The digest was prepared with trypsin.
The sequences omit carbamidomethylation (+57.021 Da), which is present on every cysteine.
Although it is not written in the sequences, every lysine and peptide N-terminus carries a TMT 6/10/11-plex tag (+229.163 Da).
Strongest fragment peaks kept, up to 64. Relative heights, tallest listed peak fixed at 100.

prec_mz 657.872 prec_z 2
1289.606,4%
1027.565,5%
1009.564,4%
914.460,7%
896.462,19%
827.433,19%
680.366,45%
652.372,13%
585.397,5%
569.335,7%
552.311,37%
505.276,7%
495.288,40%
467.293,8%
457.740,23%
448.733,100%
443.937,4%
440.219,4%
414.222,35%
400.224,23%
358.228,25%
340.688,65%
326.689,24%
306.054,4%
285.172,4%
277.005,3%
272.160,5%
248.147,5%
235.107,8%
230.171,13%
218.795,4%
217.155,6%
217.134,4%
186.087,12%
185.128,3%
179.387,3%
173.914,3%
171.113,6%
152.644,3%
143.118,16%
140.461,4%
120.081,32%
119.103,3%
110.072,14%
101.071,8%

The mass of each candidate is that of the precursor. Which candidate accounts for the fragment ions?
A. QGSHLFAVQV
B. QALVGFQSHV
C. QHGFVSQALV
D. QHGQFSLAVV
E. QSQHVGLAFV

Selected: D, QHGQFSLAVV. Series b and y, matched ions: 1 for A, 1 for B, 3 for C, 10 for D and 1 for E.

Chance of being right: 99%
Explained peaks: 101.071: immonium Q | 110.072: immonium H | 120.081: immonium F | 143.118: int(AV-CO) | 171.113: int(AV) | 185.128: int(LA) | 186.087: int(GQ) | 217.155: y2 | 230.171: intact tag | 235.107: int(FS) | 272.160: int(SLA) | 358.228: b1 | 414.222: b5²⁺ | 448.733: b6-H2O²⁺ | 457.740: b6²⁺ | 467.293: a2 | 495.288: b2 | 505.276: b7-H2O²⁺ | 552.311: b3 | 652.372: a4 | 680.366: b4 | 827.433: b5 | 896.462: b6-H2O | 914.460: b6 | 1027.565: b7